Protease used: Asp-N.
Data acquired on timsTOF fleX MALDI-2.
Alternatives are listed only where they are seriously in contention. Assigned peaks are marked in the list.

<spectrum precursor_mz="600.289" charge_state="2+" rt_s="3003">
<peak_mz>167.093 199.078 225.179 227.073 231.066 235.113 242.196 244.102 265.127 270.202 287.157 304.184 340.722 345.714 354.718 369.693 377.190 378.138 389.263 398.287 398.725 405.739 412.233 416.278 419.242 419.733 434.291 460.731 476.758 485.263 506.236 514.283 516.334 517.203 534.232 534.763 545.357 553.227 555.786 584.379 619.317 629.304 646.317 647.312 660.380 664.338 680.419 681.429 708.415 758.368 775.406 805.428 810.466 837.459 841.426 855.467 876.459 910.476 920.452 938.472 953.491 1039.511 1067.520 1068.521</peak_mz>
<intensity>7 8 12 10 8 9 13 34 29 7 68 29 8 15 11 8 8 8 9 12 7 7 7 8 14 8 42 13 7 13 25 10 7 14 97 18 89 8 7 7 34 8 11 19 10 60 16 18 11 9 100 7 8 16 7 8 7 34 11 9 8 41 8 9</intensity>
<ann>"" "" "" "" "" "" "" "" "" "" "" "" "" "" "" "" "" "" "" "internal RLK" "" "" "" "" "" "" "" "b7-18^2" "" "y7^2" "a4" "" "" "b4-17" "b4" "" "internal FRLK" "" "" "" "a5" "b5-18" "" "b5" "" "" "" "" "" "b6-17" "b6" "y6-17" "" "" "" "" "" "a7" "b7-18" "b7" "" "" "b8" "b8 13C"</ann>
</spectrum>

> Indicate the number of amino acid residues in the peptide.
Residues: 9.

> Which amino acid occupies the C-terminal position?
Asparagine, symbol N.

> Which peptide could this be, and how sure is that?
DDFRLKYEN (prob. 99%)

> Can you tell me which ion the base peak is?
The ion at m/z 775.406 is b6, corresponding to the first 6 residues (DDFRLK), charge 1+.

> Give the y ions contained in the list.
y7.